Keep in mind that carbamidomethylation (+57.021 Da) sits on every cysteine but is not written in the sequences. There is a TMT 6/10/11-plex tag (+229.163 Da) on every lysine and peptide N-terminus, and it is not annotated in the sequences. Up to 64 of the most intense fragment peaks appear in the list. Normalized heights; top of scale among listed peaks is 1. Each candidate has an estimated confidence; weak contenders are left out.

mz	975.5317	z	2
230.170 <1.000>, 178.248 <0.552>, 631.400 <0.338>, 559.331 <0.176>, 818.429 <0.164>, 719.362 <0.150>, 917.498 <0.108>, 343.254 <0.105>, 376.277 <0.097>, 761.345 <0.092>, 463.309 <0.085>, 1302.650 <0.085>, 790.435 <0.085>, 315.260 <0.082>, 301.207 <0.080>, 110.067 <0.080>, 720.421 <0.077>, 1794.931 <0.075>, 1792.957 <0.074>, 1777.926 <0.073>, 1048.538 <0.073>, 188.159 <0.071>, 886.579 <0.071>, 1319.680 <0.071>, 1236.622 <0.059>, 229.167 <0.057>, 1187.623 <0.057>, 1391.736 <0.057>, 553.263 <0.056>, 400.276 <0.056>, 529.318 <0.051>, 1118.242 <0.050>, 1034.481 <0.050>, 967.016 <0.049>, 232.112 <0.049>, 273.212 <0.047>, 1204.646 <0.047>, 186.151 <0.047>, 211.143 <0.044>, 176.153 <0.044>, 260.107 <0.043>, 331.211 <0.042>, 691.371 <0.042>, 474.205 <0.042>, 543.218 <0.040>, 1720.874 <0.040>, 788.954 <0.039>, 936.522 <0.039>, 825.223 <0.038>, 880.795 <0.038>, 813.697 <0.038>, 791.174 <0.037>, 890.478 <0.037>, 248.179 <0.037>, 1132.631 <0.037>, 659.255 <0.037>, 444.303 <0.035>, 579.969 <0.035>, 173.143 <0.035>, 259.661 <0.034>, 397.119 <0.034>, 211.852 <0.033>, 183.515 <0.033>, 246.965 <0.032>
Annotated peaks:
376.277 y1 +K
463.309 y2 +S
631.400 y4 +PA
1132.631 y8
1391.736 y10 +CV
343.254 b1 +L
444.303 b2 +T
559.331 b3 +D
719.362 b4 +C
818.429 b5 +V
917.498 b6 +V
1048.538 b7 +M
1204.646 b8 +R
1319.680 b9 +D
1187.623 b8-NH3
1302.650 b9-NH3
315.260 a1
691.371 a4
790.435 a5
967.016 p-NH3 2+
474.205 internal DCVV
230.170 intact tag
Peptide call: LTDCVVMRDPASK
Conf.: confident
Other contenders: none
Theoretical neutral mass: 1949.0480 Da
Cleavages seen: 11 of 12
Protein's organism: Homo sapiens
Measured neutral mass: 1949.049 Da
Residues the ladder does not order: P10-A11

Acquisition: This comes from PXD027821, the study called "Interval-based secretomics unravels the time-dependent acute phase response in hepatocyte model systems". The sample was prepared from Homo sapiens. Sample conditions: material: secretome (cell culture supernatant). The peptides come from proteins digested with trypsin. Instrument | Q Exactive.